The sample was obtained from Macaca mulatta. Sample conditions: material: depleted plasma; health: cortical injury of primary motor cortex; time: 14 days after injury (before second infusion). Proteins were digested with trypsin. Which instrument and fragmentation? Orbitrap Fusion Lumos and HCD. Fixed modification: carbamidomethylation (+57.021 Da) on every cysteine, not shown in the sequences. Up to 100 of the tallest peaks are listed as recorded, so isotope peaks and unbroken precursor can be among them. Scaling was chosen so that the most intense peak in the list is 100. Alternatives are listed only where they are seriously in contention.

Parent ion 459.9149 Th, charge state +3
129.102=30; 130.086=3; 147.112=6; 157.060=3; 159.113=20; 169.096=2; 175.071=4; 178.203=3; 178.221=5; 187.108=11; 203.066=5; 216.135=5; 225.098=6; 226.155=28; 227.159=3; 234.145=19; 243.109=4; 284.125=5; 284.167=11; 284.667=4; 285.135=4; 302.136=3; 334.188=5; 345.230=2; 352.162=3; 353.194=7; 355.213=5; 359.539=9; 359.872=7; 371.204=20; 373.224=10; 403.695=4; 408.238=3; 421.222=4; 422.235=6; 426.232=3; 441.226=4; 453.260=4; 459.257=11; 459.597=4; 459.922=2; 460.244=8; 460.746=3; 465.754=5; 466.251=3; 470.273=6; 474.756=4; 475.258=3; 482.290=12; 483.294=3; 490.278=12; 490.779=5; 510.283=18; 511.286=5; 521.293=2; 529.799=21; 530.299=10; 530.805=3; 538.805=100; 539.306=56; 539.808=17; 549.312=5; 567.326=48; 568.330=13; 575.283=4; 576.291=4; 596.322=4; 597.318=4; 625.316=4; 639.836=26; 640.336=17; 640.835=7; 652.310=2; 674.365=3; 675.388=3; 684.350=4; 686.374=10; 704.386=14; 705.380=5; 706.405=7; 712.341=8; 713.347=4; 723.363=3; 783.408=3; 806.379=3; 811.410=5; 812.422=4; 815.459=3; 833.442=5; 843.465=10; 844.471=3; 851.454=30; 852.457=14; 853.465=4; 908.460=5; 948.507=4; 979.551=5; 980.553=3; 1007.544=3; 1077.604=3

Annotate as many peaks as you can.
147.112 y(1); 234.145 y(2); 371.204 y(3); 470.273 y(4); 567.326 y(5); 284.167 y(5)(2+); 704.386 y(6); 851.454 y(7); 426.232 y(7)(2+); 979.551 y(8); 490.278 y(8)(2+); 538.805 y(9)(2+); 359.539 y(9)(3+); 596.322 y(10)(2+); 639.836 y(11)(2+); 187.108 b(2); 302.136 b(3); 811.410 b(7); 908.460 b(8); 129.102 y(1)-H2O; 130.086 y(1)-NH3; 216.135 y(2)-H2O; 353.194 y(3)-H2O; 549.312 y(5)-H2O; 686.374 y(6)-H2O; 833.442 y(7)-H2O; 529.799 y(9)-H2O(2+); 169.096 b(2)-H2O; 284.125 b(3)-H2O; 159.113 a(2); 175.071 SD-CO internal; 203.066 SD internal; 225.098 HS internal; 226.155 PK internal; 285.135 FH internal; 334.188 HPV internal; 373.224 PKF internal; 421.222 PVHS internal; 510.283 PKFH internal; 706.405 PKFHPV internal; 227.159 PK internal iso1; 284.667 y(5)(2+) iso1; 359.872 y(9)(3+) iso1; 490.779 y(8)(2+) iso1; 511.286 PKFH internal iso1; 530.299 y(9)-H2O(2+) iso1; 530.805 y(9)-H2O(2+) iso2; 539.306 y(9)(2+) iso1; 539.808 y(9)(2+) iso2; 568.330 y(5) iso1; 640.336 y(11)(2+) iso1; 640.835 y(11)(2+) iso2; 852.457 y(7) iso1; 853.465 y(7) iso2; 980.553 y(8) iso1

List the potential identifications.
VSDPKFHPVHSK
ID confidence: very high
Could also be: none